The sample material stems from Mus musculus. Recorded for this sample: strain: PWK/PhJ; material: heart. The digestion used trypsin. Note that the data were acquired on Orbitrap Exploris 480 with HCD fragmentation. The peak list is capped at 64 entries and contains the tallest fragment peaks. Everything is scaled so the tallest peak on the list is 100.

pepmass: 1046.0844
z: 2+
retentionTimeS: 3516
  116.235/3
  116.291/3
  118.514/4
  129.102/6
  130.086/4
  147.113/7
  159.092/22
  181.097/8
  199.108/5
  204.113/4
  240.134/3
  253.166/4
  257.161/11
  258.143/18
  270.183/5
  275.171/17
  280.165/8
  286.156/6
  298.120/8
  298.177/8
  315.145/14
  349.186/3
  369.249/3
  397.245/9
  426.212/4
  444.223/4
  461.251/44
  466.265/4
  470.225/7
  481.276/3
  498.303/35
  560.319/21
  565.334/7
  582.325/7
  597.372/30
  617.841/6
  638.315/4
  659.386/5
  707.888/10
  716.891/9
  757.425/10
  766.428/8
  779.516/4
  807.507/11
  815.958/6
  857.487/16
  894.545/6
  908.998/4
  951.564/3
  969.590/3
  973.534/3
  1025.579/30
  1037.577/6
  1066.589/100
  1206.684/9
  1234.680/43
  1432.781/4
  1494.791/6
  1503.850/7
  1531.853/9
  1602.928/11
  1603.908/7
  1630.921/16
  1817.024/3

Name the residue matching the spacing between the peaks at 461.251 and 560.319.
Gap of 99.068 observed, consistent with residue mass 99.068 for valine (V).

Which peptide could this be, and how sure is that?
LRLDVPISGDPAPTVVWQK [very strong]

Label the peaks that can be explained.
129.102 y1-18, 130.086 y1-17, 147.113 y1, 159.092 immonium W, 181.097 internal PT-18, 199.108 internal PT, 253.166 b2-17, 257.161 y2-18, 258.143 y2-17, 275.171 y2, 280.165 internal PIS-18, 286.156 internal VW, 298.177 internal PIS, 315.145 internal WQ, 397.245 internal VPIS, 444.223 y3-17, 461.251 y3, 466.265 internal PAPTV, 470.225 internal PISGD, 481.276 b4-17, 498.303 b4, 560.319 y4, 565.334 internal PAPTVV, 582.325 b11^2, 597.372 b5, 617.841 b12^2, 659.386 y5, 707.888 b14-18^2, 716.891 b14^2, 757.425 b15-18^2, 766.428 b15^2, 779.516 a7, 807.507 b7, 815.958 b16^2, 857.487 y7, 894.545 b8, 908.998 b17^2, 951.564 b9, 1025.579 y9, 1037.577 precursor-17^2, 1066.589 b10, 1206.684 a12, 1234.680 b12, 1432.781 b14, 1494.791 y14, 1503.850 a15, 1531.853 b15, 1602.928 a16, 1630.921 b16

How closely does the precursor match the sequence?
The theoretical value, m/z 1046.0835, yields a relative error of +0.9 ppm.

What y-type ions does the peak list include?
y1, y2, y3, y4, y5, y7, y9 and y14.

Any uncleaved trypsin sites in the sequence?
1 (after R2).